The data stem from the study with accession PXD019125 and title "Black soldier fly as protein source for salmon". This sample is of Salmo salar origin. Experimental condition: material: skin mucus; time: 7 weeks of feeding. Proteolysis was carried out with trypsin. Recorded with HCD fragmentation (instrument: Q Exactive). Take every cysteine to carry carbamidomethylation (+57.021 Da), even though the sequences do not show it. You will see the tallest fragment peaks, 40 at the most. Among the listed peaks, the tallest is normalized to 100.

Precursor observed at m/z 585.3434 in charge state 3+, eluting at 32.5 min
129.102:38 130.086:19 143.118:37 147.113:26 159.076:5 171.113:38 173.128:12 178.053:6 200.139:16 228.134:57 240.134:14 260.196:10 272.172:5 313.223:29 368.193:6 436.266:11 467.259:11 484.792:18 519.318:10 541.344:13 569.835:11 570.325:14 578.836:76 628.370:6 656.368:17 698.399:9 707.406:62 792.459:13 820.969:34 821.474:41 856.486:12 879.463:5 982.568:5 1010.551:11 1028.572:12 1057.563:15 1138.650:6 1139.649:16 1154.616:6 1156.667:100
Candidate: IGGIGTVPVGRVETGTLK
Match probability: 99%
Modified residues: none; Calculated mass: 1753.0098 Da; Cleavages seen: 9 of 17; Precursor neutral mass: 1753.008 Da
Peak annotations: 129.102 y1-H2O+ | 130.086 y1-NH3+ | 143.118 a2+ | 147.113 y1+ | 159.076 internal GT | 171.113 b2+ | 200.139 a3+ | 228.134 b3+ | 260.196 y2+ | 519.318 y5+ | 569.835 y11-H2O++ | 570.325 y11-NH3++ | 578.836 y11++ | 628.370 y12++ | 698.399 y14-H2O++ | 707.406 y14++ | 792.459 y16++ | 820.969 y17++ | 821.474 y17++ isotope | 1138.650 y11-H2O+ | 1139.649 y11-NH3+ | 1156.667 y11+